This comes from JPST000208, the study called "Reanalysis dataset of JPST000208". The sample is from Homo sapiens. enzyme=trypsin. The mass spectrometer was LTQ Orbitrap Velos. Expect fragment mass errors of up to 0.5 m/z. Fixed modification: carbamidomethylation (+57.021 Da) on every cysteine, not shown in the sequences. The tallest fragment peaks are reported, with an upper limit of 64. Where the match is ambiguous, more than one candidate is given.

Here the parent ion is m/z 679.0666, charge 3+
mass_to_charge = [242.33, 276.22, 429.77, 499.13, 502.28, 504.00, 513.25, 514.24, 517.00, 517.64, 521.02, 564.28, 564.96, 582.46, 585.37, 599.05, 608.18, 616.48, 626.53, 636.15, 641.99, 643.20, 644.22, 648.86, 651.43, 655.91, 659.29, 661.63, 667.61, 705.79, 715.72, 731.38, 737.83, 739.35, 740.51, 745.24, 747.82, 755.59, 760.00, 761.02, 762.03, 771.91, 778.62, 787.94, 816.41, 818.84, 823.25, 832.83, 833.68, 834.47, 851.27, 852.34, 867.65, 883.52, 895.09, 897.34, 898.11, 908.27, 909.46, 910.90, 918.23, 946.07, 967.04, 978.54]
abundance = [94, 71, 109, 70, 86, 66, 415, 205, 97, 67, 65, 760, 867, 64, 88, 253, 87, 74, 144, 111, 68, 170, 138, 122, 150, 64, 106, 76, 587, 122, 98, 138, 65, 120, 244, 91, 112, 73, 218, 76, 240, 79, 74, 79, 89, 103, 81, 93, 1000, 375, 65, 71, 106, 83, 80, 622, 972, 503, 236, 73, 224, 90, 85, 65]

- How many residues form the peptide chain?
  Its length is 16 residues.

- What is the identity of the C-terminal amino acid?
  Arginine (R)

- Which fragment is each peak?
  y_4 at 513.25 | y_5 +L at 626.53 | y_6 +L at 739.35 | y_9^2+ +PYK at 564.28 | y_12^2+ +YID at 760.00 | y_13^2+ +F at 833.68 | y_14^2+ +K at 897.34 | b_7 at 908.27 | b_10^2+ +PYK at 648.86 | b_11^2+ +L at 705.79 | b_12^2+ +L at 762.03 | b_4-H2O at 499.13 | b_7 isotope at 909.46

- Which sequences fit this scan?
  LQKFYIDPYKLLPLQR (99%)

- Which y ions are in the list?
  y4, y5, y6, y9, y12, y13 and y14.

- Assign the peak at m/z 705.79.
  Peak at m/z 705.79, assigned b_11^2+: the first 11 residues (LQKFYIDPYKL), charge 2+.